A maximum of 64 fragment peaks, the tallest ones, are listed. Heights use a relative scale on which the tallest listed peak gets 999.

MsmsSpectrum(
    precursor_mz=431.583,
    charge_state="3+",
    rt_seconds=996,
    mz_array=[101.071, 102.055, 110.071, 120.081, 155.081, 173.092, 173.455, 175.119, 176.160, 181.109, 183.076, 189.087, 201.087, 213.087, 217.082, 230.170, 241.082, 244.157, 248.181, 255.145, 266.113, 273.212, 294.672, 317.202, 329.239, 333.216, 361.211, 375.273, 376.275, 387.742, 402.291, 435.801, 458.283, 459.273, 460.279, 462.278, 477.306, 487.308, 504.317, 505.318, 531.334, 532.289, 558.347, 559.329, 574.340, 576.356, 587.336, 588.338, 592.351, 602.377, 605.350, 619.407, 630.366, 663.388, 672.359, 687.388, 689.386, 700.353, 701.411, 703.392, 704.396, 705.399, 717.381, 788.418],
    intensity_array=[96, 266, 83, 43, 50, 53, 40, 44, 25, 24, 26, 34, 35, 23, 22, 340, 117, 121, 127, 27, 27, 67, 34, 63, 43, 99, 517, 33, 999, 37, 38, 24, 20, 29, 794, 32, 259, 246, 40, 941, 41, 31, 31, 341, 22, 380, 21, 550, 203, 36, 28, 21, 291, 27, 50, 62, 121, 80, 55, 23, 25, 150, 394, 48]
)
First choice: (tmt)-MVQEAEK(tmt) (prob. 99%)
PTMs: a TMT 6/10/11-plex tag on the N-terminus and a TMT 6/10/11-plex tag on K7
Monoisotopic mass: 1291.7212 Da
Cleavages seen: 6 of 6
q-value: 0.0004
Measured neutral mass: 1291.727 Da
Peak annotations: y1 376.275; y2 505.318; b2 460.279; b3 588.338; b1 361.211; b4 717.381; y3 576.356; y3-NH3 559.329; whole tag 230.170; immonium E 102.055; y2-H2O 487.308; y4 705.399; y2-H2O²⁺ 244.157; a4 689.386; a1 333.216; immonium Q 101.071; b4-NH3 700.353; y4-H2O 687.388; internal EA-CO 173.092; b5 788.418; internal EA 201.087; y3-H2O 558.347; internal EA-H2O 183.076

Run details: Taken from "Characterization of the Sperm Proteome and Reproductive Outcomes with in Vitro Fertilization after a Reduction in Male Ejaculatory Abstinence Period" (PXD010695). The sample was sourced from Homo sapiens. Proteins were digested with trypsin. The instrument in this experiment was Orbitrap Fusion; ions were fragmented by HCD.